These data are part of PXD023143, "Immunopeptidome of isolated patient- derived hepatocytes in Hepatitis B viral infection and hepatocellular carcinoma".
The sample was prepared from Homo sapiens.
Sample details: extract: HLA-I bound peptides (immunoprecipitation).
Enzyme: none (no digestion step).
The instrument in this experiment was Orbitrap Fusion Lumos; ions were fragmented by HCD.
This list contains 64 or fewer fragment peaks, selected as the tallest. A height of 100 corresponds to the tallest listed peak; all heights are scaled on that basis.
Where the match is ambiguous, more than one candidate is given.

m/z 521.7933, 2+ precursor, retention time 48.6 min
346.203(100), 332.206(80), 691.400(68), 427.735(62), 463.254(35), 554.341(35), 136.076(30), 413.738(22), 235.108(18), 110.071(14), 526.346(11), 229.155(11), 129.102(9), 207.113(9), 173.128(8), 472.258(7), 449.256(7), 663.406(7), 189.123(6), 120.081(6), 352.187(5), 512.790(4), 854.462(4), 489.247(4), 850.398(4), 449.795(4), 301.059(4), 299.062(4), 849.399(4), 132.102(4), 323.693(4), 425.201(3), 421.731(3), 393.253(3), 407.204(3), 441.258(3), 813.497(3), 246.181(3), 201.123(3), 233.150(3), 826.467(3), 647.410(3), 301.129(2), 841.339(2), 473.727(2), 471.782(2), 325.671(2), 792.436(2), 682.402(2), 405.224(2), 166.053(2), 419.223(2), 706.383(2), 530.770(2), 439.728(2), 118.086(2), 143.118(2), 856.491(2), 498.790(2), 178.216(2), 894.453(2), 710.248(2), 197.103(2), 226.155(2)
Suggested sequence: GRLNLHYAV
Confidence in the match: high
Alternatives: none found
Modifications: none | Chemical formula: C47H75N15O12 | Intensity explained: 64% | Bond coverage: 5 of 8 | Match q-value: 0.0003 | Protein match: Glutamine--tRNA ligase (QARS1, P47897) | Species: Homo sapiens | Observed mass: 1041.572 Da
Peak labels:
ion	m/z
imm(H)	110.071
y1	118.086
imm(Y)	136.076
y2	189.123
b2-NH3	197.103
int YA-CO	207.113
int YA	235.108
int HY	301.129
b6++	346.203
y3	352.187
b7-NH3++	419.223
b7++	427.735
b4	441.258
b8++	463.254
y4	489.247
precursor-H2O++	512.790
a5	526.346
b5	554.341
a6	663.406
b6	691.400
a7	826.467
b7	854.462